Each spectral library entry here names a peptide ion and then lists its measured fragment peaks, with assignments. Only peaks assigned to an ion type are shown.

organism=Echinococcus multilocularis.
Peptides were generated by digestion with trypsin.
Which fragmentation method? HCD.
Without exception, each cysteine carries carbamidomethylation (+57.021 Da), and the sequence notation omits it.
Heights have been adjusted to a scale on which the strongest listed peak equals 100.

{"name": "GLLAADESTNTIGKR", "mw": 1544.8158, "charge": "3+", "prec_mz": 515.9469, "ms2": [[143.12, 100, "a2"], [171.11, 41, "b2"], [175.12, 46, "y1"], [258.11, 17, "int AAD"], [284.20, 16, "b3"], [360.23, 33, "y3"], [387.15, 7, "int AADE"], [438.75, 7, "y8^2"], [473.32, 12, "y4"], [503.27, 16, "y9^2"], [560.78, 14, "y10^2"], [574.37, 17, "y5"], [596.30, 22, "y11^2"], [631.82, 16, "y12^2"], [688.41, 25, "y6"], [772.42, 11, "y7-NH3"], [789.46, 30, "y7"], [858.47, 6, "y8-H2O"], [859.47, 8, "y8-NH3"], [876.49, 44, "y8"], [1005.53, 18, "y9"], [1120.55, 14, "y10"], [1191.59, 11, "y11"]]}
How sure: near certain

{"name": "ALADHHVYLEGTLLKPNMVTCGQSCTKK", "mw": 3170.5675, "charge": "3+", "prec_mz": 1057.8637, "ms2": [[230.15, 5, "int TK"], [242.19, 14, "int LK"], [275.12, 6, "int HH"], [343.14, 17, "int PNM"], [442.21, 8, "int PNMV"], [454.22, 9, "b8^2"], [480.26, 15, "a5"], [508.25, 21, "b5"], [510.77, 10, "b9^2"], [536.29, 5, "y4"], [575.29, 15, "b10^2"], [603.80, 16, "b11^2"], [617.32, 17, "a6"], [623.32, 12, "y5"], [627.30, 5, "b6-H2O"], [645.31, 96, "b6"], [654.32, 22, "b12^2"], [701.86, 14, "b13-H2O^2"], [710.86, 8, "b13^2"], [716.38, 8, "a7"], [726.36, 4, "b7-H2O"], [744.38, 36, "b7"], [755.85, 17, "y13^2"], [808.40, 12, "y7"], [819.89, 11, "y14^2"], [907.44, 21, "b8"], [968.43, 11, "y8"], [1020.53, 17, "b9"], [1069.48, 32, "y9"], [1149.56, 16, "b10"], [1168.55, 13, "y10"], [1206.60, 8, "b11"], [1214.60, 10, "y21^2"], [1264.14, 7, "y22^2"], [1264.64, 12, "y22^2 isotope"], [1289.63, 16, "b12-H2O"], [1299.58, 8, "y11"], [1307.65, 8, "b12"], [1332.67, 7, "y23^2"], [1402.71, 13, "b13-H2O"], [1413.63, 6, "y12"], [1420.72, 12, "b13"], [1493.67, 10, "y13-NH3"], [1510.68, 100, "y13"], [1533.81, 14, "b14"], [1638.78, 10, "y14"]]}
How sure: near certain

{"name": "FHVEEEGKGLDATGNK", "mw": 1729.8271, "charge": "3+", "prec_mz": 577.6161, "ms2": [[120.08, 15, "F immonium"], [129.10, 100, "y1-H2O"], [130.09, 23, "y1-NH3"], [147.11, 30, "y1"], [159.08, 5, "int TG"], [186.12, 11, "int GK"], [187.07, 5, "int EG"], [201.12, 19, "int VE-CO"], [209.14, 8, "int HV-CO"], [229.12, 13, "int VE"], [237.14, 11, "int HV"], [241.08, 4, "int EE-H2O"], [244.13, 5, "y2-NH3"], [257.14, 21, "a2"], [259.09, 6, "int EE"], [261.16, 10, "y2"], [285.13, 84, "b2"], [318.18, 11, "y3"], [358.16, 8, "int VEE"], [384.20, 20, "b3"], [419.22, 9, "y4"], [490.26, 14, "y5"], [513.25, 6, "b4"], [528.59, 12, "y15^3"], [605.29, 14, "y6"], [642.29, 6, "b5"], [665.32, 6, "y13-H2O^2"], [674.32, 8, "y13^2"], [718.37, 5, "y7"], [723.86, 16, "y14^2"], [771.33, 5, "b6"], [775.39, 31, "y8"], [828.35, 4, "b7"], [960.51, 7, "y10"]]}
How sure: near certain